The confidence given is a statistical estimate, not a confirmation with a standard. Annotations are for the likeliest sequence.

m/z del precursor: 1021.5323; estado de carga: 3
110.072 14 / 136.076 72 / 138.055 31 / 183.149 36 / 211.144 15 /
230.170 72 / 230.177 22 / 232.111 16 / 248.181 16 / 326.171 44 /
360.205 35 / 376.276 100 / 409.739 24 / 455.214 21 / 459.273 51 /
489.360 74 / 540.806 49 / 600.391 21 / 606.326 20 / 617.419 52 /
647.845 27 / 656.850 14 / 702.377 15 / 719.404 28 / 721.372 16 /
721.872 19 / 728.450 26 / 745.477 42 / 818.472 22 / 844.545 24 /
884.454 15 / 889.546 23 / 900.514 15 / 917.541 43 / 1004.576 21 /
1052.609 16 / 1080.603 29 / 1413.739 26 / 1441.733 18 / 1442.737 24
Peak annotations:
* 376.276 = y1 +K[TMT6plex]
* 489.360 = y2 +L
* 617.419 = y3 +Q
* 745.477 = y4 +Q
* 844.545 = y5 +V
* 1004.576 = y6 +C[Carbamidomethyl]
* 719.404 = b4
* 360.205 = b4++
* 818.472 = b5 +V
* 409.739 = b5++
* 917.541 = b6 +V
* 459.273 = b6++
* 1080.603 = b7 +Y
* 540.806 = b7++
* 606.326 = b8++ +M
* 656.850 = b9++ +T
* 1441.733 = b10 +E
* 721.372 = b10++
* 600.391 = y3-NH3
* 728.450 = y4-NH3
* 702.377 = b4-NH3
* 900.514 = b6-NH3
* 647.845 = b9-H2O++
* 889.546 = a6
* 1052.609 = a7
* 1413.739 = a10
* 183.149 = int. PI-CO
* 211.144 = int. PI
* 326.171 = int. PID
* 455.214 = int. EPID
* 136.076 = immonium Y
* 230.170 = cleaved tag
* 721.872 = b10++ iso1
* 1442.737 = b10 iso1
Hits: {"[TMT6plex]-RGFEVVYMTEPIDEYC[Carbamidomethyl]VQQLK[TMT6plex]": 0.99}
Mods: a TMT 6/10/11-plex tag on the N-terminus, carbamidomethylation on C16 and a TMT 6/10/11-plex tag on K21
Elemental formula: C132[13C]8H218N30[15N]2O40S2
Calculated monoisotopic mass: 3061.5659 Da
Precursor error: +3.0 ppm
Source protein: Heat shock protein HSP 90-beta (HSP90AB1, P08238)
Position in protein: 506-526
Residues the ladder does not order: R1-E4, P11-Y15

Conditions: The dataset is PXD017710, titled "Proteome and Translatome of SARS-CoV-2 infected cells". The sample was obtained from Homo sapiens. Experimental condition: run type: fraction series; material: cells; fraction: 5. Protease used: trypsin. Instrument used: Q Exactive HF. Fragmentation used: HCD.